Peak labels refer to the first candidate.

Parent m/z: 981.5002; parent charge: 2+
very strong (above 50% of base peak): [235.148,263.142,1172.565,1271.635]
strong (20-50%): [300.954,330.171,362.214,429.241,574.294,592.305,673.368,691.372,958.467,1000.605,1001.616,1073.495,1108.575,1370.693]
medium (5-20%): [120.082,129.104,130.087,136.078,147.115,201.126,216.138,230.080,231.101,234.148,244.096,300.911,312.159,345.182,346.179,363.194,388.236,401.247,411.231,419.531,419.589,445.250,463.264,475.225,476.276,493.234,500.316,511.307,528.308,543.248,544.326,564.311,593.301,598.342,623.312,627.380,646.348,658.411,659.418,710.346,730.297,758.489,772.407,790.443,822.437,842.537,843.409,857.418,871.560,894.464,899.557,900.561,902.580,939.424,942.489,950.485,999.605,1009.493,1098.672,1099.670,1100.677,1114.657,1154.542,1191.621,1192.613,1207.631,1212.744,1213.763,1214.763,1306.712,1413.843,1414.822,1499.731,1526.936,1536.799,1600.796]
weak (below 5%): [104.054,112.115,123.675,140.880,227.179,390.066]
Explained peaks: 147.115 y(1) +K; 234.148 y(2) +S; 363.194 y(3) +E; 476.276 y(4) +L; 623.312 y(5) +M(+15.99); 710.346 y(6) +S; 857.418 y(7) +F; 958.467 y(8) +T; 1073.495 y(9) +D; 1172.565 y(10) +V; 1271.635 y(11) +V; 1370.693 y(12) +V; 1499.731 y(13) +E; 1600.796 y(14) +T; 263.142 b(2) +VY; 362.214 b(3) +V; 463.264 b(4) +T; 592.305 b(5) +E; 691.372 b(6) +V; 790.443 b(7) +V; 129.104 y(1)-H2O; 130.087 y(1)-NH3; 216.138 y(2)-H2O; 345.182 y(3)-H2O; 646.348 y(6)-CH4SO; 894.464 y(8)-CH4SO; 1009.493 y(9)-CH4SO; 1154.542 y(10)-H2O; 1207.631 y(11)-CH4SO; 1306.712 y(12)-CH4SO; 1536.799 y(14)-CH4SO; 445.250 b(4)-H2O; 574.294 b(5)-H2O; 673.368 b(6)-H2O; 235.148 a(2); 564.311 a(5); 201.126 internal VT; 231.101 internal TE; 312.159 internal VTE-H2O; 330.171 internal VTE; 429.241 internal VTEV; 493.234 internal YVTE; 104.054 immonium M; 120.082 immonium F; 136.078 immonium Y
Likeliest peptide: VYVTEVVVDTFSM(+15.99)LESK (prob. 0.90)
Modified residues: oxidation on M13 | Error: +7.9 ppm | Matched intensity: 62% | Cleavages seen: 15 of 16 | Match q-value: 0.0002 | Protein: Single-stranded DNA-binding protein (ssb, A0AAW9KC82) | Species: Carnobacterium maltaromaticum | Residues whose order the peaks leave open: V1-Y2

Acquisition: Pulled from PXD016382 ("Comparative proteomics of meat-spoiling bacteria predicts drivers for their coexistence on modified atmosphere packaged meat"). Protease for the digest: trypsin. Instrument: Q Exactive HF-X, HCD.